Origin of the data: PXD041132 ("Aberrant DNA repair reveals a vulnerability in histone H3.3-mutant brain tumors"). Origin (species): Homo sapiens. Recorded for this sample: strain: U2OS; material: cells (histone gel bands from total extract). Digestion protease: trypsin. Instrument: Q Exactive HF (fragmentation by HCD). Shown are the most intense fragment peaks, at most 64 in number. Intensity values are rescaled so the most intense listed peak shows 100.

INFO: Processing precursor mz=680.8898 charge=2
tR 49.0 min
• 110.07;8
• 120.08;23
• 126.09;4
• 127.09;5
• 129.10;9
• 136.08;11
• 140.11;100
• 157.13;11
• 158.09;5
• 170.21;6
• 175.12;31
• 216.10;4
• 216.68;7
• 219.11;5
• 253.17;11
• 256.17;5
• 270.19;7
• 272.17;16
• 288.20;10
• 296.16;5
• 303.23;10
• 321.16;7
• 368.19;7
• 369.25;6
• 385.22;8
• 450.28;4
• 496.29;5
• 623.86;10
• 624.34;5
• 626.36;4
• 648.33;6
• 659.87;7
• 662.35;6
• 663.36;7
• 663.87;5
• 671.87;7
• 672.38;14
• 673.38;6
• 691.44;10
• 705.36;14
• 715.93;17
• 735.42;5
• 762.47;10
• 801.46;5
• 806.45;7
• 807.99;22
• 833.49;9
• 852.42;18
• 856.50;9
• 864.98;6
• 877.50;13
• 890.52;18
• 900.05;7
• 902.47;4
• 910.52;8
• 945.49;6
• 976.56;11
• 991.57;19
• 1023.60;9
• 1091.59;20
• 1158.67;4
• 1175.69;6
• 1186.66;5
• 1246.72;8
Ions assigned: Imm-Y = 136.08, y1-NH3 = 158.09, y1 = 175.12, b2-NH3 = 253.17, internal-AAL = 256.17, b2 = 270.19, y2-NH3 = 321.16, b3-NH3 = 368.19, b3 = 385.22, y11++ = 624.34, b6 = 626.36, prec-NH3++ = 672.38, y6 = 735.42, y7 = 806.45, y8 = 877.50, b9 = 910.52, y9 = 976.56, b10 = 1023.60, y10 = 1091.59, a11 = 1158.67, b11 = 1186.66
Hits:
* LRDVAALNGLYR [0.99]
Elemental formula: C60H101N19O17; Share of listed intensity explained: 29%; Backbone bonds with an ion: 9 of 11; From protein: ER membrane protein complex subunit 10 (EMC10, Q5UCC4); Position in protein: 98-109; Organism: Homo sapiens; Observed mass: 1359.765 Da; Residues whose order the peaks leave open: L7-G9